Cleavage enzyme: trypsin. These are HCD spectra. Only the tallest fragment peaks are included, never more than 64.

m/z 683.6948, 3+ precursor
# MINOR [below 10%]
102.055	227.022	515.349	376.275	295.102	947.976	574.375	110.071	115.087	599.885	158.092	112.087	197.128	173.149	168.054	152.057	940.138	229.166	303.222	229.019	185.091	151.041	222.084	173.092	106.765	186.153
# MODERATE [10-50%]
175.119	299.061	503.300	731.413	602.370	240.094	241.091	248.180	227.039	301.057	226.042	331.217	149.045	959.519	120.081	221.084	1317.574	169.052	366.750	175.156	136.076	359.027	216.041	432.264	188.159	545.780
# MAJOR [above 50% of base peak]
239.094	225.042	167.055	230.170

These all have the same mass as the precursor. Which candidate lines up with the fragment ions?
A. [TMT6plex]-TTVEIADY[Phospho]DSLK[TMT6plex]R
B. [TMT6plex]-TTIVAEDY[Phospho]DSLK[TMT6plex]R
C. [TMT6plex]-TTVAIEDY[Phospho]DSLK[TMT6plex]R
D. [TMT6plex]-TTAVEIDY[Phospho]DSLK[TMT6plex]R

D, that is, [TMT6plex]-TTAVEIDY[Phospho]DSLK[TMT6plex]R. Matching b and y ions: 7 for A, 7 for B, 8 for C and 10 for D.

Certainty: near certain
Interpreted peaks:
tag ion	230.17
y1+	175.12
b3+	503.30
b5+	731.41
b4+	602.37
b1+	331.22
b7+	959.52
b9+	1317.57
y4++	366.75
Y immonium	136.08
Y(ph) immonium	216.04
b2+	432.26
y6++	545.78
E immonium	102.06
y2-NH3+	515.35
a4+	574.38
y1-NH3+	158.09
R-NH3 immonium	112.09
a1+	303.22